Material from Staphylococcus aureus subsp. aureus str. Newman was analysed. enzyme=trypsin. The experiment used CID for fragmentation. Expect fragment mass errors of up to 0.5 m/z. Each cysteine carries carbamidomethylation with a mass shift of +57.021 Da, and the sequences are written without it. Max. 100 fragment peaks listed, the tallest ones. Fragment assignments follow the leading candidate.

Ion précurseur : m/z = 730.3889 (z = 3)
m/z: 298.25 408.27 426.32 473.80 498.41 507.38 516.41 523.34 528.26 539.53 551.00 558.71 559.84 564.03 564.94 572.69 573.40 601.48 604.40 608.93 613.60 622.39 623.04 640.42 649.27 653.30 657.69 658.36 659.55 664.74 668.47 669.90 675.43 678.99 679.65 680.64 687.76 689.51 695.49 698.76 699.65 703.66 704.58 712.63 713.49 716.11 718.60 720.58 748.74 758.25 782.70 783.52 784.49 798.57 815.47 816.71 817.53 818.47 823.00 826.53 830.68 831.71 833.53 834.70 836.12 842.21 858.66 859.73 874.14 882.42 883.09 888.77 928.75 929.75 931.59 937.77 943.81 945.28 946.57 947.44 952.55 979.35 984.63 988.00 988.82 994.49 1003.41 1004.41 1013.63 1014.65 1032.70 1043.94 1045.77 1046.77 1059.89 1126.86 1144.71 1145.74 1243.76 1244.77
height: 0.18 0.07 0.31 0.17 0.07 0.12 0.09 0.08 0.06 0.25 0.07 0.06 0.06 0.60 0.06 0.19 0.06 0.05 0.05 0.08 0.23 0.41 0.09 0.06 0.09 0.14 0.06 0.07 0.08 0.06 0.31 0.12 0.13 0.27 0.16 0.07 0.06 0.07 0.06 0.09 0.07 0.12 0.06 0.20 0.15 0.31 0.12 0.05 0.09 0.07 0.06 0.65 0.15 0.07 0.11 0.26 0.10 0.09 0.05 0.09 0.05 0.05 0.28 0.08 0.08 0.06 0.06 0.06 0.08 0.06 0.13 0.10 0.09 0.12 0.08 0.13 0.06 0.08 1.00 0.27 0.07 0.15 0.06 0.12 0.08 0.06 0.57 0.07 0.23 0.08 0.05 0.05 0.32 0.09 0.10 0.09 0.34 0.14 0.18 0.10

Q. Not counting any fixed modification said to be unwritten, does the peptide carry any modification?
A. Yes. To report: a heavy SILAC label on R19.

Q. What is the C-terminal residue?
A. Residue: arginine (R).

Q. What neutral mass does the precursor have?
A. The calculation (m/z − 1.00728) × 3 returns 2188.145 Da.

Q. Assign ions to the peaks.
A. 298.25 (y2); 426.32 (y3); 539.53 (y4); 668.47 (y5); 783.52 (y6); 946.57 (y7); 473.80 (y7^2); 1045.77 (y8); 523.34 (y8^2); 678.99 (y11^2); 888.77 (y15^2); 952.55 (y16^2); 988.00 (y17^2); 675.43 (b6); 833.53 (b8); 516.41 (b10^2); 1144.71 (b11); 1243.76 (b12); 622.39 (b12^2); 1003.41 (b18^2); 658.36 (b6-NH3); 815.47 (b8-H2O); 1013.63 (b10-H2O); 507.38 (b10-H2O^2); 564.03 (b11-H2O^2); 613.60 (b12-H2O^2); 937.77 (b17-H2O^2); 784.49 (y6 13C); 834.70 (b8 13C); 947.44 (y7 13C); 1014.65 (b10-H2O 13C); 1046.77 (y8 13C); 1145.74 (b11 13C); 1244.77 (b12 13C)

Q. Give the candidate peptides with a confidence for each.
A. TIAQNFGTPTIVYDELQIR(+10.01)
Probability correct: 99%
Competing matches: none close

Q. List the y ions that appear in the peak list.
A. y2, y3, y4, y5, y6, y7, y8, y11, y15, y16 and y17.

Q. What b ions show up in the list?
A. b6, b8, b10, b11, b12 and b18.

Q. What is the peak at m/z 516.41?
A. The identity of the m/z 516.41 peak is b10^2: the first 10 residues (TIAQNFGTPT), charge 2+.

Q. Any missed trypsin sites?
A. Missed cleavages: none.